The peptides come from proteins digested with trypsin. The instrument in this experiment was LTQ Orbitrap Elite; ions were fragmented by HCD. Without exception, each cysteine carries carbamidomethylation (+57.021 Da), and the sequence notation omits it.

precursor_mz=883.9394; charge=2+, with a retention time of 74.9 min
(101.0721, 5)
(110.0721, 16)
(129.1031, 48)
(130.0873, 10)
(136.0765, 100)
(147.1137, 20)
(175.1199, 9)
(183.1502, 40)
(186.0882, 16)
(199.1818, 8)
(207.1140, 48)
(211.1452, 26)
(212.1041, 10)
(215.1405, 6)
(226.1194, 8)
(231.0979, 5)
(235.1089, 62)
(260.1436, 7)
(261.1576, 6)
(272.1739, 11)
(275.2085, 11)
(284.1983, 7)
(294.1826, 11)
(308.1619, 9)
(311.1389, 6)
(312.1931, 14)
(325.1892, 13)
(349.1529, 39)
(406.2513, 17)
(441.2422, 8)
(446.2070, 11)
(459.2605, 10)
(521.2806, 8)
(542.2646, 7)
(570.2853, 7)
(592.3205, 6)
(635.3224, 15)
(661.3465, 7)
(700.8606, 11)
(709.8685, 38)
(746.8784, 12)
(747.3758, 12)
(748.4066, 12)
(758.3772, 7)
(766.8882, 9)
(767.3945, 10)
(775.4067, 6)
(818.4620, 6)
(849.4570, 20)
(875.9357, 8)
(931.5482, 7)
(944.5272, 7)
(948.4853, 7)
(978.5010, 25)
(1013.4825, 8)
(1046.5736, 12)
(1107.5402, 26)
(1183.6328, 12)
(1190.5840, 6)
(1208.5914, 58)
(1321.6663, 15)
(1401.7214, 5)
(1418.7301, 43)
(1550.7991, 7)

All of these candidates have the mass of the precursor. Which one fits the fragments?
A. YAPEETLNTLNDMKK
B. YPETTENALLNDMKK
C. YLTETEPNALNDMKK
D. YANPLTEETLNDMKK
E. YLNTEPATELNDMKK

D

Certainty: 99%
Fragment ions: {"129.1031": "y_1-H2O", "130.0873": "y_1-NH3", "136.0765": "immonium Y", "147.1137": "y_1", "183.1502": "PL-CO internal", "186.0882": "AN internal", "207.1140": "a_2", "211.1452": "PL internal", "212.1041": "NP internal", "215.1405": "LT internal", "231.0979": "TE internal", "235.1089": "b_2", "260.1436": "MK internal", "275.2085": "y_2", "294.1826": "PLT-H2O internal", "312.1931": "PLT internal", "325.1892": "NPL internal", "349.1529": "b_3", "406.2513": "y_3", "446.2070": "b_4", "521.2806": "y_4", "542.2646": "b_5-NH3", "570.2853": "PLTEE internal", "635.3224": "y_5", "661.3465": "y_11(2+)", "700.8606": "y_12-H2O(2+)", "709.8685": "y_12(2+)", "748.4066": "y_6", "758.3772": "y_13-NH3(2+)", "766.8882": "y_13(2+)", "767.3945": "y_13(2+)+i", "849.4570": "y_7", "978.5010": "y_8", "1107.5402": "y_9", "1190.5840": "y_10-H2O", "1208.5914": "y_10", "1321.6663": "y_11", "1418.7301": "y_12"}